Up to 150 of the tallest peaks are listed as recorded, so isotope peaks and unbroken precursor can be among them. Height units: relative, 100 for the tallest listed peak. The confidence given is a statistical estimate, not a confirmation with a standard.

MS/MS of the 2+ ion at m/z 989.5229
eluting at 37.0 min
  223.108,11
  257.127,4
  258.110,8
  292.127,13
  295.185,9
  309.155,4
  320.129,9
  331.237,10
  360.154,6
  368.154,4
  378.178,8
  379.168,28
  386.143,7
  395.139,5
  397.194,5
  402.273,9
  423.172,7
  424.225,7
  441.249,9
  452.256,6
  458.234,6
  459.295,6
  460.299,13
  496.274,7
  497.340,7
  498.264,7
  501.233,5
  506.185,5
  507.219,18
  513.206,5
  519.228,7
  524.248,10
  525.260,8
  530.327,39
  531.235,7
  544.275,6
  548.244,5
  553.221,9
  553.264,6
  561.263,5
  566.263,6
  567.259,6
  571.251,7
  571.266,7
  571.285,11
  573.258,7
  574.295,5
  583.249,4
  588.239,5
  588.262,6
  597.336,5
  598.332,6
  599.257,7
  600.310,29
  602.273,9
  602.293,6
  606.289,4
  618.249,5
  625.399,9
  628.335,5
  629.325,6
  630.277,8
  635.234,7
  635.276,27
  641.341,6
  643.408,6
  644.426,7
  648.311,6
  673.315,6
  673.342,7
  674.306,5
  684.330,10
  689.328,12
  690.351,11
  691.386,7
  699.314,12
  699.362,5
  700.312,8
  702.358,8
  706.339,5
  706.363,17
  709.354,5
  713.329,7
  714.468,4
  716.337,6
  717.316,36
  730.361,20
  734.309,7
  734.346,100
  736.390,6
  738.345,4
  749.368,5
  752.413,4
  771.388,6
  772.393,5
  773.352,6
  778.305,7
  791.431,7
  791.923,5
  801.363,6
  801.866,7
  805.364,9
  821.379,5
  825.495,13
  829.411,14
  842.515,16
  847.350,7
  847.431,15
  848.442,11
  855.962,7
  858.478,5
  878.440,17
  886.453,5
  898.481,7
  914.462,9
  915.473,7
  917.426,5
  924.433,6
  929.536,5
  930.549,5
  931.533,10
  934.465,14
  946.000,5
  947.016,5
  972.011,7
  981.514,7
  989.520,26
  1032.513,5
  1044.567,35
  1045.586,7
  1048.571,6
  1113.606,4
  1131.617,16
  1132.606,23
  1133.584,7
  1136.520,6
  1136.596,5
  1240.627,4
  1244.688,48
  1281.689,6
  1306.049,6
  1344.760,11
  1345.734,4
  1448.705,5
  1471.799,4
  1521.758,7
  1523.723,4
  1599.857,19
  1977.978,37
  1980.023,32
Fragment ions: 331.237 [y3+] | 402.273 [y4+] | 459.295 [y5+] | 530.327 [y6+] | 643.408 [y7+] | 842.515 [y9+] | 929.536 [y10+] | 1044.567 [y11+] | 1131.617 [y12+] | 1244.688 [y13+] | 1471.799 [y15+] | 1599.857 [y16+] | 946.000 [y18++] | 379.168 [b3+] | 507.219 [b4+] | 635.276 [b5+] | 734.346 [b6+] | 847.431 [b7+] | 934.465 [b8+] | 1136.520 [b10+] | 1448.705 [b13+] | 825.495 [y9-NH3+] | 1113.606 [y12-H2O+] | 791.431 [y16-H2O++] | 791.923 [y16-NH3++] | 855.962 [y17-NH3++] | 618.249 [b5-NH3+] | 716.337 [b6-H2O+] | 717.316 [b6-NH3+] | 829.411 [b7-H2O+] | 917.426 [b8-NH3+] | 223.108 [a2+] | 989.520 [precursor++] | 257.127 [internal QQ] | 292.127 [internal YQ] | 548.244 [internal YQQQ] | 848.442 [b7+ iso1]
Top hit: SYQQQVLSN[Deamidated]SQALAGALAK 90%
Modifications: deamidation on N9; Theoretical neutral mass: 1977.0167 Da; Mass error: +7.3 ppm; Cleavages seen: 14 of 18; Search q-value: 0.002; Source protein: Serine hydroxymethyltransferase (shmt, Q8W4V3); Location: 361-379; Measured neutral mass: 1977.031 Da; Order not shown by the fragments: Y2-Q3, Q11-A12, L17-K19

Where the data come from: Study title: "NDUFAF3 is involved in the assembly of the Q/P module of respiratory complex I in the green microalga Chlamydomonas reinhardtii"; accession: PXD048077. organism=Chlamydomonas reinhardtii. Purified mitochondria lysed in DDM/Triton buffer; FLAG or Protein G (anti-TYKY) immunoprecipitation; eluates reduced, alkylated, trypsin digested; nanoElute 2 on Aurora C18 column, 70 min gradient, TIMS-TOF Pro 2, DDA. Conditions of this sample: material: purified mitochondria; extract: immunoprecipitation eluate. Proteins were cut into peptides with trypsin. These spectra were measured on Q Exactive.